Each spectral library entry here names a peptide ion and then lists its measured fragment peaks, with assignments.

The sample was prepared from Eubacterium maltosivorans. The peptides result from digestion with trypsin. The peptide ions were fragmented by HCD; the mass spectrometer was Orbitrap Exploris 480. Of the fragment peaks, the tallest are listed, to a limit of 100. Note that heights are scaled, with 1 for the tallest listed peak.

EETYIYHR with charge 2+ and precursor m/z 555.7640
852.437 [0.50] <y6>
803.260 [0.30]
751.391 [0.53] <y5>
691.366 [0.40]
588.326 [0.52] <y4>
538.280 [0.24]
475.242 [1.00] <y3>
306.783 [0.23]
231.098 [0.27] <a2>
136.075 [0.57] <Y immonium>
ID confidence: 0.99

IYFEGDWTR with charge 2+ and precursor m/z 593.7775
1073.461 [0.31] <y8>
910.406 [1.00] <y7>
763.329 [0.28] <y6>
636.947 [0.18]
634.291 [0.37] <y5>
390.209 [0.25]
249.161 [0.43] <a2>
178.274 [0.17]
173.349 [0.17]
157.133 [0.17]
136.075 [0.47] <Y immonium>
109.080 [0.15]
ID confidence: 0.99